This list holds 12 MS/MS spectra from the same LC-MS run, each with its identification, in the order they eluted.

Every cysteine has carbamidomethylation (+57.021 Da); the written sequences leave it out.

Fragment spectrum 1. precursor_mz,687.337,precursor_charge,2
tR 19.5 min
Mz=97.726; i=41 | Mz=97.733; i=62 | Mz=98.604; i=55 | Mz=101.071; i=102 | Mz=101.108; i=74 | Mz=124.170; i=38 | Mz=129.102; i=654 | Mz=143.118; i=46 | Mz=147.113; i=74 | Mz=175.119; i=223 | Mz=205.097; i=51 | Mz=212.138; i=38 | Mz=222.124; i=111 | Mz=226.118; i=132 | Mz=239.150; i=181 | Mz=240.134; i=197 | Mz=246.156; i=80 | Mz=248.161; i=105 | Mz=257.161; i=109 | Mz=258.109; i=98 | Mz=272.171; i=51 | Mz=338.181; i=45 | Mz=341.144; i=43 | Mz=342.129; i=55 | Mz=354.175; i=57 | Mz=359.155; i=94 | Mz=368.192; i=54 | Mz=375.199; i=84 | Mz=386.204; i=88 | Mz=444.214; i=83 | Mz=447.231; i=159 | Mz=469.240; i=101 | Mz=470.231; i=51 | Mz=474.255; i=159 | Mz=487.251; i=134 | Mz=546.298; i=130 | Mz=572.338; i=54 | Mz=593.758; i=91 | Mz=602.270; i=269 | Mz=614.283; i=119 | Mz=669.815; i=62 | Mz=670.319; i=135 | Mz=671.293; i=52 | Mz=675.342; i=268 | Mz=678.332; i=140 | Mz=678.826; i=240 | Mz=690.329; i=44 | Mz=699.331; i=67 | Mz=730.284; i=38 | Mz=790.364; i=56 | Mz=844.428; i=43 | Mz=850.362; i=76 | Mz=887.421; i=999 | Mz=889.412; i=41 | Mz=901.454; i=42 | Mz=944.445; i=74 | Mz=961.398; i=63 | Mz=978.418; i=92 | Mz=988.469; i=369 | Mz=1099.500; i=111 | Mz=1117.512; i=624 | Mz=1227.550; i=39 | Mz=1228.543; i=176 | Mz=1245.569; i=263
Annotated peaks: 175.12 -> y1, 447.23 -> y4, 546.30 -> y5, 675.34 -> y6, 790.36 -> y7, 887.42 -> y8, 444.21 -> y8++, 988.47 -> y9, 1117.51 -> y10, 1245.57 -> y11, 257.16 -> b2, 386.20 -> b3, 487.25 -> b4, 699.33 -> b6, 1099.50 -> y10-H2O, 1227.55 -> y11-H2O, 1228.54 -> y11-NH3, 614.28 -> y11-H2O++, 239.15 -> b2-H2O, 240.13 -> b2-NH3, 368.19 -> b3-H2O, 469.24 -> b4-H2O, 101.11 -> a1, 678.33 -> p-H2O++, 678.83 -> p-NH3++, 258.11 -> QE internal, 341.14 -> QET-H2O internal, 342.13 -> PDE internal, 359.16 -> QET internal, 101.07 -> immonium Q
Rank 1: KQETPDEVGSQR
Confidence in the match: 99%
Observed mass: 1372.659 Da

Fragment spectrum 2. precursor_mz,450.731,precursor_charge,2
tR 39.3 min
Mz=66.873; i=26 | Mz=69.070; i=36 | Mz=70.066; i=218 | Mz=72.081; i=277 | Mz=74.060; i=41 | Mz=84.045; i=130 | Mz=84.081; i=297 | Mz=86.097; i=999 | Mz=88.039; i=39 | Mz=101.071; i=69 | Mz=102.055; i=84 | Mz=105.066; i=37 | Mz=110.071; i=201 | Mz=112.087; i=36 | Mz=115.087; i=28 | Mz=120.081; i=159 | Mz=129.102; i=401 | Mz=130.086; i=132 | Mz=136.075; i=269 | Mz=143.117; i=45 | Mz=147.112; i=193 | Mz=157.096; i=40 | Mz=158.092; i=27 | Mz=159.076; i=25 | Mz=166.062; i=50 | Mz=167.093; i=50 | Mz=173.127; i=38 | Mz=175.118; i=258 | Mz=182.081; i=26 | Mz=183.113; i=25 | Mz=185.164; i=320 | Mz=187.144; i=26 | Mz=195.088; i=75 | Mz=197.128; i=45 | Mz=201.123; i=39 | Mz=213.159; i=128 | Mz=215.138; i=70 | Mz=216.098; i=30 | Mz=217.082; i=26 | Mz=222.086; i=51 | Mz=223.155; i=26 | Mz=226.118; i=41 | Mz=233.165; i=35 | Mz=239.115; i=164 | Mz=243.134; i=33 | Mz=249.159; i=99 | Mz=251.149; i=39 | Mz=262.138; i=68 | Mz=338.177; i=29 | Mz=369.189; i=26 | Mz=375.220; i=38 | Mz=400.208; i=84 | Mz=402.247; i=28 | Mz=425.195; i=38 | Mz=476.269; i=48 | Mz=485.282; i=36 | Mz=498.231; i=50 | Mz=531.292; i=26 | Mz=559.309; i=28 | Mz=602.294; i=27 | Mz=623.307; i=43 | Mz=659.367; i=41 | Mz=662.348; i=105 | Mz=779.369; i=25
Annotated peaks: 147.11 -> y1, 262.14 -> y2, 375.22 -> y3, 476.27 -> y4, 662.35 -> y5, 400.21 -> y6++, 239.12 -> b2, 425.20 -> b3, 129.10 -> y1-H2O, 130.09 -> y1-NH3, 74.06 -> a1, 84.08 -> immonium K-NH3, 86.10 -> immonium L/I, 88.04 -> immonium D, 110.07 -> immonium H
Rank 1: THWTLDK
Confidence in the match: 99%
Observed mass: 899.447 Da

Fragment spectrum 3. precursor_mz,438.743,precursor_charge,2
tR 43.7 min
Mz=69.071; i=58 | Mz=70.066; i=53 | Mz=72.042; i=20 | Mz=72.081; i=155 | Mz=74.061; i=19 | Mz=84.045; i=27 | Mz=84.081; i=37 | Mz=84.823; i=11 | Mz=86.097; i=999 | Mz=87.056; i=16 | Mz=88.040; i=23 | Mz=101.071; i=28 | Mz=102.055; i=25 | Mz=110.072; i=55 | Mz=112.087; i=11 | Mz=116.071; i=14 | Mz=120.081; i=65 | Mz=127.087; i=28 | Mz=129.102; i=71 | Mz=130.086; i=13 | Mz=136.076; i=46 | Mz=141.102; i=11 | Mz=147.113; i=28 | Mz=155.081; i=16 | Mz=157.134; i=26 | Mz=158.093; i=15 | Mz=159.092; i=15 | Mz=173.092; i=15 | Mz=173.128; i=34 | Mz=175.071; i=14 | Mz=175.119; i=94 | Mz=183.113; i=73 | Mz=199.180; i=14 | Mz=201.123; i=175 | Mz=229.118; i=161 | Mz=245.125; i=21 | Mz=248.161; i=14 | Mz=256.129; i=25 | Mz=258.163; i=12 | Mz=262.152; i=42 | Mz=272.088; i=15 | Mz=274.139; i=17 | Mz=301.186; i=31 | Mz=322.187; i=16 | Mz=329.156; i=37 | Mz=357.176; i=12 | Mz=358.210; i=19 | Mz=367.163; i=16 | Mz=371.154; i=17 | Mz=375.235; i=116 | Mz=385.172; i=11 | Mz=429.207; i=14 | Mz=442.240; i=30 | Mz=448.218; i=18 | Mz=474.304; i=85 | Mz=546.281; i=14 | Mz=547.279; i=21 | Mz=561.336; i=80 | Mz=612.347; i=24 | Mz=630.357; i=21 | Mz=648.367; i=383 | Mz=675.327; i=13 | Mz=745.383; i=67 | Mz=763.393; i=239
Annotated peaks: 175.12 -> y1, 262.15 -> y2, 375.24 -> y3, 474.30 -> y4, 561.34 -> y5, 648.37 -> y6, 763.39 -> y7, 229.12 -> b2, 158.09 -> y1-NH3, 245.13 -> y2-NH3, 358.21 -> y3-NH3, 630.36 -> y6-H2O, 745.38 -> y7-H2O, 385.17 -> b4-H2O, 201.12 -> a2, 175.07 -> SS internal, 256.13 -> SSV-H2O internal, 274.14 -> SSV internal, 72.08 -> immonium V, 86.10 -> immonium L/I, 88.04 -> immonium D, 112.09 -> immonium R-NH3
Rank 1: IDSSVLSR
Confidence in the match: 99%
Observed mass: 875.471 Da

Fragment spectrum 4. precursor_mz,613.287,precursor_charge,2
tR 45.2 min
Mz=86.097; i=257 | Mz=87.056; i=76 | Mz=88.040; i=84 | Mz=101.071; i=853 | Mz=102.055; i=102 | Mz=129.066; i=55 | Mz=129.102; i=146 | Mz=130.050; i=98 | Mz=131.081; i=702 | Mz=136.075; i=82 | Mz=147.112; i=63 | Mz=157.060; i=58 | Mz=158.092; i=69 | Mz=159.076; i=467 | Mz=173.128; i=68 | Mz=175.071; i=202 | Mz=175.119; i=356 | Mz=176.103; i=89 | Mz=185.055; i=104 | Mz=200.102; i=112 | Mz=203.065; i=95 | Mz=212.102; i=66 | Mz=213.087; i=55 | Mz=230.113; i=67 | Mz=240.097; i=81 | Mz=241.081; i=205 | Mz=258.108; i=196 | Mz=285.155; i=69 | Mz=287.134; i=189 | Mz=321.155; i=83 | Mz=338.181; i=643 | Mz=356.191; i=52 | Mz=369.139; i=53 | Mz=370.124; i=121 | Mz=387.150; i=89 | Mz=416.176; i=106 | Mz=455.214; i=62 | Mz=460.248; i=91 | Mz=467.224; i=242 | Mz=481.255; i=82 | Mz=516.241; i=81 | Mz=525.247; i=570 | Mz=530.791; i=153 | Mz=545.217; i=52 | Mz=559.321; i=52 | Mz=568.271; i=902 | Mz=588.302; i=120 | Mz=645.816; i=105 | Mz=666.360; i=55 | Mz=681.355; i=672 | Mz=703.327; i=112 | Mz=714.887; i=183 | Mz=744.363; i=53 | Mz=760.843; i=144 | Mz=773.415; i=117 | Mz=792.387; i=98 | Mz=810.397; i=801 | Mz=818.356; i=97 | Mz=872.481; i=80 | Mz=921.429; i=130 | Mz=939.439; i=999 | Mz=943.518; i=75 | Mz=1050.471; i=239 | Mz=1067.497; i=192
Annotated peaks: 175.12 -> y1, 338.18 -> y2, 467.22 -> y3, 568.27 -> y4, 681.36 -> y5, 810.40 -> y6, 939.44 -> y7, 1067.50 -> y8, 159.08 -> b2, 287.13 -> b3, 416.18 -> b4, 545.22 -> b5, 158.09 -> y1-NH3, 321.16 -> y2-NH3, 792.39 -> y6-H2O, 921.43 -> y7-H2O, 1050.47 -> y8-NH3, 525.25 -> y8-H2O++, 131.08 -> a2, 200.10 -> AQ internal, 230.11 -> QE-CO internal, 240.10 -> QE-H2O internal, 258.11 -> QE internal, 369.14 -> QEE-H2O internal, 387.15 -> QEE internal, 86.10 -> immonium L/I, 101.07 -> immonium Q, 102.06 -> immonium E, 136.08 -> immonium Y
Rank 1: SAQEEITEYR
Confidence in the match: 99%
Observed mass: 1224.559 Da

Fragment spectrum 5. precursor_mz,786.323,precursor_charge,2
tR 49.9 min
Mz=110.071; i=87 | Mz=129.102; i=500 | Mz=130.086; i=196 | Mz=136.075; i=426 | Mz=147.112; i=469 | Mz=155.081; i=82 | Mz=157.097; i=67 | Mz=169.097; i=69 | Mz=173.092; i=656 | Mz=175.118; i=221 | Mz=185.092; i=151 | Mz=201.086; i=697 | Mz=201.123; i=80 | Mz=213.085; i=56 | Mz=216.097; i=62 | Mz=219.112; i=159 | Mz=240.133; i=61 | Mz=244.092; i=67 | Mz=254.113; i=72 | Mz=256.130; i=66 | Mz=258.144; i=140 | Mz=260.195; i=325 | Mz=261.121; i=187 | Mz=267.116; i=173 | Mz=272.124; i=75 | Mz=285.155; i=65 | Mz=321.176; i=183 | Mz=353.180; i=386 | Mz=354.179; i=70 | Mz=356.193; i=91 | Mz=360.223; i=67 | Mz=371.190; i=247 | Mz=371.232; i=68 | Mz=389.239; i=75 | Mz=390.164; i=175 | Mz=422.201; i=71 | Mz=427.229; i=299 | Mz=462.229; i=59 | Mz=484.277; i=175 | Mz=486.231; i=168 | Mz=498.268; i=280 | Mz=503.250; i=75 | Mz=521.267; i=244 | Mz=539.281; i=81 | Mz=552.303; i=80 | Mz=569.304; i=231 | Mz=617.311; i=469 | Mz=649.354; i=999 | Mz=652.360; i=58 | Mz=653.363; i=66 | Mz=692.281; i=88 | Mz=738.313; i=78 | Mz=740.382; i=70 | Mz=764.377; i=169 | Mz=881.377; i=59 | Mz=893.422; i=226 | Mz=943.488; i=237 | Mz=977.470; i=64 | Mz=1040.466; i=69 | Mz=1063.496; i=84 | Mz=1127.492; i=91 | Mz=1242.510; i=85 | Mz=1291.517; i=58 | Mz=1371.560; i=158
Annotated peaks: 147.11 -> y1, 260.20 -> y2, 389.24 -> y3, 552.30 -> y4, 649.35 -> y5, 764.38 -> y6, 893.42 -> y7, 1040.47 -> y8, 1127.49 -> y9, 1242.51 -> y10, 1371.56 -> y11, 201.09 -> b2, 129.10 -> y1-H2O, 130.09 -> y1-NH3, 371.23 -> y3-H2O, 1063.50 -> y9-CH4SO, 173.09 -> a2, 185.09 -> DP-CO internal, 213.09 -> DP internal, 261.12 -> PY internal, 390.16 -> PYE internal, 503.25 -> PYEL internal, 136.08 -> immonium Y
Rank 1: AEEDSM[+15.9949]EDPYELK
Confidence in the match: 99%
Observed mass: 1570.631 Da

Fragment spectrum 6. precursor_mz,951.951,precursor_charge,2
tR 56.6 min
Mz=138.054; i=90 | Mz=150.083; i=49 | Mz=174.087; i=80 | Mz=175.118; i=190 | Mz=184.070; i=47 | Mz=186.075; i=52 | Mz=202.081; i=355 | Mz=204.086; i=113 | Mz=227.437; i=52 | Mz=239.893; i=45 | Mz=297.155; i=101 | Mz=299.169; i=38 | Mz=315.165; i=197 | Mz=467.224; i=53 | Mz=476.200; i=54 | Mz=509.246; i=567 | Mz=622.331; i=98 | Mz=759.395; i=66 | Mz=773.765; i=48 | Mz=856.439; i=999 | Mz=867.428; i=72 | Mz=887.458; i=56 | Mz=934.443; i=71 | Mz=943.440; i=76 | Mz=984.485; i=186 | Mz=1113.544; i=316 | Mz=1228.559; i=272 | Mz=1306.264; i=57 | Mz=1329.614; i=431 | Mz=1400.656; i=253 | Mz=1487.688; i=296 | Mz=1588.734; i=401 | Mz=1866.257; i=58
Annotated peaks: 175.12 -> y1, 509.25 -> y4, 622.33 -> y5, 759.40 -> y6, 856.44 -> y7, 984.49 -> y8, 1113.54 -> y9, 1228.56 -> y10, 1329.61 -> y11, 1400.66 -> y12, 1487.69 -> y13, 1588.73 -> y14, 202.08 -> b2, 315.17 -> b3, 184.07 -> b2-H2O, 297.16 -> b3-H2O, 174.09 -> a2, 943.44 -> p-NH3++
Rank 1: NSITSATDEQPHIGNYR
Confidence in the match: 99%
Observed mass: 1901.887 Da

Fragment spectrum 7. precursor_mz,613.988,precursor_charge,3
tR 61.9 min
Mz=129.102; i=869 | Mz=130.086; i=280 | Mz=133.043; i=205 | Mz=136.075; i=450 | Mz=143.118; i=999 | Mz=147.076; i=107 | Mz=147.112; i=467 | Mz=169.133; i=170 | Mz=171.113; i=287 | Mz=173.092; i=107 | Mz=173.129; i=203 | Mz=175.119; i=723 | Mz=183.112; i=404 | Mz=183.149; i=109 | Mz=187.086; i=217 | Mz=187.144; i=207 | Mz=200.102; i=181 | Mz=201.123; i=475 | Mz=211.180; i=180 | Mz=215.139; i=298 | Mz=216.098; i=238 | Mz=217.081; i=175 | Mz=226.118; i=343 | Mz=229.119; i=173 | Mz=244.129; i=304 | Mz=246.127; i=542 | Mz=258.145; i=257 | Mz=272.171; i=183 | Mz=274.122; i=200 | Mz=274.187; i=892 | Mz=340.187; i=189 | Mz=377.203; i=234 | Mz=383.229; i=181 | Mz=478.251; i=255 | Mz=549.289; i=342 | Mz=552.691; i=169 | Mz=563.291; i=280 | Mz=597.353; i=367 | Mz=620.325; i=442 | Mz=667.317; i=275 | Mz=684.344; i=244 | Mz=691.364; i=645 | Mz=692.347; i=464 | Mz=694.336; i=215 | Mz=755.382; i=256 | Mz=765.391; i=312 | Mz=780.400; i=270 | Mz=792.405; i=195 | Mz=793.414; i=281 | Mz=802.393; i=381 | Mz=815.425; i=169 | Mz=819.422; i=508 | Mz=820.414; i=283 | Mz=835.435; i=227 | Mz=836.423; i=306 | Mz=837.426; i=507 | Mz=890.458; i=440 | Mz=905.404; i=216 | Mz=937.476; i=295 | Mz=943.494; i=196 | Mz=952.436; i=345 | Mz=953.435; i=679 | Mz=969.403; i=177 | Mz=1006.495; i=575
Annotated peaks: 147.11 -> y1, 377.20 -> y3, 478.25 -> y4, 549.29 -> y5, 620.33 -> y6, 691.36 -> y7, 819.42 -> y8, 890.46 -> y9, 835.44 -> y16++, 171.11 -> b2, 258.15 -> b3, 837.43 -> b8, 129.10 -> y1-H2O, 130.09 -> y1-NH3, 802.39 -> y8-NH3, 143.12 -> a2, 226.12 -> AAT-H2O internal, 244.13 -> AAT internal
Rank 1: GISLSHQNLAQAAATTEK
Confidence in the match: 99%
Observed mass: 1838.942 Da

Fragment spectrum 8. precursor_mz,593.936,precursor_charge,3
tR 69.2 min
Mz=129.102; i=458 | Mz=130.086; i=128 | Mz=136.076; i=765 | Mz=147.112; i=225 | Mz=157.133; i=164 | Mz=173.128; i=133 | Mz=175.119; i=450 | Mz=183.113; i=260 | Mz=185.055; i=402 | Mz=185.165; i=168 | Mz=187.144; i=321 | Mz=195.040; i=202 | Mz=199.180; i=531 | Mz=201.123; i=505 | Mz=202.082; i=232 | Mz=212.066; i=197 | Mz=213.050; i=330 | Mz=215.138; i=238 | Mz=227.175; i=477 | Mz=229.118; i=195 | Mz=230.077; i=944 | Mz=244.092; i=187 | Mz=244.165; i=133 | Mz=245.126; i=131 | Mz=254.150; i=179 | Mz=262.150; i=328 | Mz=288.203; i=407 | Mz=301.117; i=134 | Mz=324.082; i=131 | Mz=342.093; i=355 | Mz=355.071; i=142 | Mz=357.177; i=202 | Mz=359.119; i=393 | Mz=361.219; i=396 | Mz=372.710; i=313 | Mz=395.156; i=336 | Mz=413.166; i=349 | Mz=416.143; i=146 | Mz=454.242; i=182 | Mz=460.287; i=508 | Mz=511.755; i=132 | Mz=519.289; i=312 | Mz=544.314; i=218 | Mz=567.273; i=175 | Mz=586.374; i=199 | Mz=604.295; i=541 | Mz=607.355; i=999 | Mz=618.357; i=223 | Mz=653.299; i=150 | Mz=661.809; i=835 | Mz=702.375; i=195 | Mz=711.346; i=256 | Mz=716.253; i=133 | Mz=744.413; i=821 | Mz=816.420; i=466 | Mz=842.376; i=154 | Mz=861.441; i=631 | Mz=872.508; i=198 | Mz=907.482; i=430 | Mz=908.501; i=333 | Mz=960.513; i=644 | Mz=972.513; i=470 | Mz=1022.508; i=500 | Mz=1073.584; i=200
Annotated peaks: 175.12 -> y1, 262.15 -> y2, 361.22 -> y3, 460.29 -> y4, 607.36 -> y5, 744.41 -> y6, 372.71 -> y6++, 907.48 -> y7, 454.24 -> y7++, 1022.51 -> y8, 511.76 -> y8++, 604.30 -> y10++, 661.81 -> y11++, 711.35 -> y12++, 230.08 -> b2, 359.12 -> b3, 245.13 -> y2-NH3, 567.27 -> y9-NH3++, 653.30 -> y11-NH3++, 212.07 -> b2-H2O, 213.05 -> b2-NH3, 342.09 -> b3-NH3, 202.08 -> a2, 201.12 -> EV-CO internal, 229.12 -> EV internal, 244.09 -> NE internal, 416.14 -> DGQD internal, 136.08 -> immonium Y
Rank 1: DNEVDGQDYHFVVSR
Confidence in the match: 99%
Observed mass: 1778.786 Da

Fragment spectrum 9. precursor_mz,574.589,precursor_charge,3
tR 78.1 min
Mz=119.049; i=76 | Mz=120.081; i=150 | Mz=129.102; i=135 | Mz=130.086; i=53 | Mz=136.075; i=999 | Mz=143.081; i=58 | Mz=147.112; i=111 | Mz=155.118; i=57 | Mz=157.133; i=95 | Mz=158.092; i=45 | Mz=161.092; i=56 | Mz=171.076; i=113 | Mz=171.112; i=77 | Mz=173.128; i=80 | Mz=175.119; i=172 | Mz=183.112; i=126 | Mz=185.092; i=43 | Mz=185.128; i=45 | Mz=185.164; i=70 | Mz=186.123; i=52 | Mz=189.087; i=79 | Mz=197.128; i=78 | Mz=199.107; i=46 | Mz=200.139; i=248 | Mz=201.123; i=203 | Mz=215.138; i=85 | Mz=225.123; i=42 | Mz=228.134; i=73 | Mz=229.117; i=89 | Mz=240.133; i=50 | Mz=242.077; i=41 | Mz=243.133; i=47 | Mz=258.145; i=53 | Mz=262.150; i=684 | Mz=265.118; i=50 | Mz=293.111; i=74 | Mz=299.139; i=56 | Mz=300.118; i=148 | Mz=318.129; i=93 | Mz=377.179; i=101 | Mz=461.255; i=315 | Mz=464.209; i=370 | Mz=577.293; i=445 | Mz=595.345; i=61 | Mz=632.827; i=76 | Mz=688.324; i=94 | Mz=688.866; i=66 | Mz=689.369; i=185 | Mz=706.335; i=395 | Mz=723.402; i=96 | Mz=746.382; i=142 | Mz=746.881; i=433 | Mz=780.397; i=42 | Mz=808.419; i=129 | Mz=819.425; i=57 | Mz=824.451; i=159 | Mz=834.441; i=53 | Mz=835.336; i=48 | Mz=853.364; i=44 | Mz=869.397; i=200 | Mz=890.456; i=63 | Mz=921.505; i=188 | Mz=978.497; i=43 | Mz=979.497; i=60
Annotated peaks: 175.12 -> y1, 262.15 -> y2, 377.18 -> y3, 464.21 -> y4, 577.29 -> y5, 706.34 -> y6, 869.40 -> y7, 189.09 -> b2, 318.13 -> b3, 158.09 -> y1-NH3, 688.32 -> y6-H2O, 171.08 -> b2-H2O, 300.12 -> b3-H2O, 161.09 -> a2, 171.11 -> LG internal, 173.13 -> LS-CO internal, 183.11 -> LS-H2O internal, 201.12 -> LS internal, 215.14 -> EL-CO internal, 225.12 -> EL-H2O internal, 240.13 -> LGS-H2O internal, 243.13 -> EL internal, 258.15 -> LGS internal, 265.12 -> YE-CO internal, 293.11 -> YE internal, 136.08 -> immonium Y
Rank 1: STELGSDYYELSDSR
Confidence in the match: 99%
Observed mass: 1720.745 Da
Likely also present: LDPTQTSFLK/2 at m/z 575.31, with 147.11 -> y1, 229.12 -> b2, 595.35 -> y5, 723.40 -> y6, 824.45 -> y7, 921.51 -> y8

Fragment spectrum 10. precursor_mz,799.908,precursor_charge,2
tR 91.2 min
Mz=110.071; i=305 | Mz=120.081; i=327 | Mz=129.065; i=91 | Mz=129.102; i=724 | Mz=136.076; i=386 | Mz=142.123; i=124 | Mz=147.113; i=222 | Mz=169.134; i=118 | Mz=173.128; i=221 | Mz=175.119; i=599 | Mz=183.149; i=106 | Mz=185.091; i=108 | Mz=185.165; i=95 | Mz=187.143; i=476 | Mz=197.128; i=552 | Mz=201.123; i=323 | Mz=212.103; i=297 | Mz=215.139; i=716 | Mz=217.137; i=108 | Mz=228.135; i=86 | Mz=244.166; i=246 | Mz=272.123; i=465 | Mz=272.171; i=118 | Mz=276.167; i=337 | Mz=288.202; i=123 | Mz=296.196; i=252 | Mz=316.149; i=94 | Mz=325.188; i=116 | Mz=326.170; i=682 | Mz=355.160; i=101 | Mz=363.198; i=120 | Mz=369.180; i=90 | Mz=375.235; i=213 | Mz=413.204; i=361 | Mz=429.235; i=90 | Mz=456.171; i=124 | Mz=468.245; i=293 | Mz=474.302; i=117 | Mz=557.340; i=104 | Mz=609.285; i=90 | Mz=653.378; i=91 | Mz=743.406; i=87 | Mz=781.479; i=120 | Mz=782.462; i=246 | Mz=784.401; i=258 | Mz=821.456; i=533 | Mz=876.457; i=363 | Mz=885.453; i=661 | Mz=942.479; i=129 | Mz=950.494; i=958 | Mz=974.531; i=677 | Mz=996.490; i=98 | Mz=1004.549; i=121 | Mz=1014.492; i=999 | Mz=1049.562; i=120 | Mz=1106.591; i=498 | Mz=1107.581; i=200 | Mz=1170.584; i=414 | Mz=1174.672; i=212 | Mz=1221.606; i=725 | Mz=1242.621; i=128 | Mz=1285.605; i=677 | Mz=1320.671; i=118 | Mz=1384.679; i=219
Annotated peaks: 175.12 -> y1, 276.17 -> y2, 375.24 -> y3, 474.30 -> y4, 784.40 -> y6, 885.45 -> y7, 1014.49 -> y8, 1170.58 -> y10, 1285.61 -> y11, 1384.68 -> y12, 215.14 -> b2, 429.24 -> b4, 557.34 -> y5-CH4SO, 821.46 -> y7-CH4SO, 950.49 -> y8-CH4SO, 996.49 -> y8-H2O, 1049.56 -> y9-CH4SO, 1106.59 -> y10-CH4SO, 1221.61 -> y11-CH4SO, 1320.67 -> y12-CH4SO, 197.13 -> b2-H2O, 296.20 -> b3-H2O, 468.25 -> b5-H2O, 187.14 -> a2, 272.12 -> VDG internal, 316.15 -> TVD internal, 136.08 -> immonium Y
Rank 1: LTVDGVETYM[+15.9949]VVTR
Confidence in the match: 99%
Observed mass: 1597.801 Da

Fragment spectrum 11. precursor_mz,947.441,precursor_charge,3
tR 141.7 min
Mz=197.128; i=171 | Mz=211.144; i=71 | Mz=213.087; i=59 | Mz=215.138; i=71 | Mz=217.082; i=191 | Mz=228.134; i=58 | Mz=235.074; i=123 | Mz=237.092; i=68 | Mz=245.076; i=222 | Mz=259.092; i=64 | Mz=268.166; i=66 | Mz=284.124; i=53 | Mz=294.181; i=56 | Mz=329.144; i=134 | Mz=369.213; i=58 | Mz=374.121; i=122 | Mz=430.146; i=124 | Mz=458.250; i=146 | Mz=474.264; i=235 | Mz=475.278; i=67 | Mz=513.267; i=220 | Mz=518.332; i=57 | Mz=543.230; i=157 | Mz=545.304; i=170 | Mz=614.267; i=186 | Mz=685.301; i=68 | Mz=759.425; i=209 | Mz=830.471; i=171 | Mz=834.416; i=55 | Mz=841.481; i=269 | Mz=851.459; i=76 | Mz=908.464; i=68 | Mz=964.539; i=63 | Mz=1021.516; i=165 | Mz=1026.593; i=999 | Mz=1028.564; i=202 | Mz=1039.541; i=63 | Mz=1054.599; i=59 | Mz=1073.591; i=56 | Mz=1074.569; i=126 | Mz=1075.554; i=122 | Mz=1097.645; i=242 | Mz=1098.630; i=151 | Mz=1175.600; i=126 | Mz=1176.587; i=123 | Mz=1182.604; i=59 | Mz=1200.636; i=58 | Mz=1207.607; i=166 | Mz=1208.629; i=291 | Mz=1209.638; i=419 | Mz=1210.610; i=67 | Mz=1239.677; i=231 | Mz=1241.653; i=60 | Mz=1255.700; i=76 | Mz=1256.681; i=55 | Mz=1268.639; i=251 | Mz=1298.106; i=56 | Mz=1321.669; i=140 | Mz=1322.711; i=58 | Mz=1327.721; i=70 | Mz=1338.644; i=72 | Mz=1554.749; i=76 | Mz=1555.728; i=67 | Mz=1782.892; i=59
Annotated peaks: 475.28 -> y4, 759.43 -> y6, 1074.57 -> y9, 1175.60 -> y10, 1338.64 -> y11, 1554.75 -> y13, 834.42 -> y14++, 245.08 -> b2, 374.12 -> b3, 1039.54 -> y18-NH3++, 217.08 -> a2
Rank 1: DEEEDQTLVNLDTYTSDLHFQISK
Confidence in the match: 90%
Observed mass: 2839.301 Da

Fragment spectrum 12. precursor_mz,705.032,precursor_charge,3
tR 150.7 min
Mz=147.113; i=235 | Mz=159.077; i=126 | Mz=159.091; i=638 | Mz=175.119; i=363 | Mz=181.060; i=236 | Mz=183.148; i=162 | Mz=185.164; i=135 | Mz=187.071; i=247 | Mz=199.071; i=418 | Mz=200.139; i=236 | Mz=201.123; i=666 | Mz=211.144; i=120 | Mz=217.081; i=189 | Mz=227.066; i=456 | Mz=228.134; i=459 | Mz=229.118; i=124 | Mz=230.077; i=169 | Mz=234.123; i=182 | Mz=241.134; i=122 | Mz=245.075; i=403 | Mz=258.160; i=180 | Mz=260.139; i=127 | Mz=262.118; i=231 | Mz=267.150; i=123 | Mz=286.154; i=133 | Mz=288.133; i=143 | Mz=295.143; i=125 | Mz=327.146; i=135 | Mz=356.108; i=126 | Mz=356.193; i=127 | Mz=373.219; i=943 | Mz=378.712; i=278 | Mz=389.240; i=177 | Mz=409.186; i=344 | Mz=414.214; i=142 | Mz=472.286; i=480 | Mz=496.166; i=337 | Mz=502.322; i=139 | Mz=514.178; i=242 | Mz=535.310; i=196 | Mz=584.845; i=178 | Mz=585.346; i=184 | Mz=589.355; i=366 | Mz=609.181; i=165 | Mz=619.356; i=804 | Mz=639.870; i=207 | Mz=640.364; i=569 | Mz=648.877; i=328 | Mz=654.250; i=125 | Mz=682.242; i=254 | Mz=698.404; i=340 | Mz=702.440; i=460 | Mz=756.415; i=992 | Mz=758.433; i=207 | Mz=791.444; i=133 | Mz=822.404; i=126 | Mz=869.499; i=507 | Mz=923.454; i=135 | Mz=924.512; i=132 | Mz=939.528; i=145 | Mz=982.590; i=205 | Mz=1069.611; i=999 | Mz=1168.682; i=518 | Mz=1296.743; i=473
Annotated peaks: 175.12 -> y1, 373.22 -> y3, 472.29 -> y4, 619.36 -> y5, 756.42 -> y6, 378.71 -> y6++, 869.50 -> y7, 982.59 -> y8, 1069.61 -> y9, 535.31 -> y9++, 1168.68 -> y10, 584.85 -> y10++, 1296.74 -> y11, 648.88 -> y11++, 698.40 -> y12++, 791.44 -> y13++, 245.08 -> b2, 258.16 -> y2-H2O, 356.19 -> y3-NH3, 228.13 -> y4-NH3++, 639.87 -> y11-H2O++, 640.36 -> y11-NH3++, 227.07 -> b2-H2O, 356.11 -> b3-H2O, 514.18 -> b5-H2O, 217.08 -> a2, 159.08 -> GT internal, 187.07 -> EG internal, 201.12 -> SL internal, 260.14 -> TW-CO internal, 286.15 -> WV internal, 288.13 -> TW internal, 414.21 -> WVQ internal, 159.09 -> immonium W, 585.35 -> y10++ iso1
Rank 1: EDEGTWVQVSLLHFVPTR
Confidence in the match: 99%
Observed mass: 2112.074 Da

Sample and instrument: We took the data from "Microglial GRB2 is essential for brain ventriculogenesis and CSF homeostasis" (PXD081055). Organism of origin: Mus musculus. The study asks how loss of the adaptor protein GRB2 in microglia affects brain development and cerebrospinal fluid homeostasis. Whole brains from control (Grb2 fl/fl) mice and hydrocephalic mice with microglia-specific Grb2 deletion (Cx3cr1-Cre Grb2 fl/fl) were compared by label-free proteomics. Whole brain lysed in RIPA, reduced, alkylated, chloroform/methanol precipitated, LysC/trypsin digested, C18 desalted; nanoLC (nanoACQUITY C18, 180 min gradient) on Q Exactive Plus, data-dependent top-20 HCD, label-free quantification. Conditions of this sample: material: whole brain; genotype: wild type (Grb2 fl/fl control). Protein cleavage by trypsin. The peptide ions were fragmented by HCD; the mass spectrometer was Q Exactive Plus.